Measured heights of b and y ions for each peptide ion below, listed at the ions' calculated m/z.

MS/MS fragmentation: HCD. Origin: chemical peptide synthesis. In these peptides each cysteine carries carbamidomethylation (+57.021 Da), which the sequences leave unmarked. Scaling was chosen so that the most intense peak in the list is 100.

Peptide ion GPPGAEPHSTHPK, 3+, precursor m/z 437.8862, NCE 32
147.1128 21 y1
155.0815 98 b2
244.1656 100 y2
402.2116 27 y7++
530.7621 31 y10++
569.3042 15 y5
579.2885 93 y11++
706.3631 11 y6
803.4158 72 y7
1060.5171 11 y10

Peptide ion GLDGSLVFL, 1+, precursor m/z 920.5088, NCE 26
171.1128 2 b2
279.1703 15 y2
286.1397 8 b3
343.1612 12 b4
378.2387 4 y3
430.1932 30 b5
491.3228 5 y4
543.2773 82 b6
642.3457 100 b7
789.4141 40 b8

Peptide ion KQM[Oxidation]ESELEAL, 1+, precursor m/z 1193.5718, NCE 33
257.1608 35 b2
404.1962 26 b3
533.2388 51 b4
620.2708 48 b5
749.3134 95 b6
862.3975 94 b7
991.4401 100 b8
1062.4772 67 b9

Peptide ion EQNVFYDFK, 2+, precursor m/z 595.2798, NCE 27
147.1128 7 y1
258.1085 15 b2
294.1812 31 y2
360.1736 1 y5++
372.1514 7 b3
409.2082 20 y3
409.7078 1 y6++
466.7292 1 y7++
471.2198 4 b4
530.7585 1 y8++
572.2715 37 y4
618.2882 1 b5
719.3399 100 y5
781.3515 1 b6
818.4083 14 y6
896.3785 1 b7
932.4512 34 y7
1060.5098 1 y8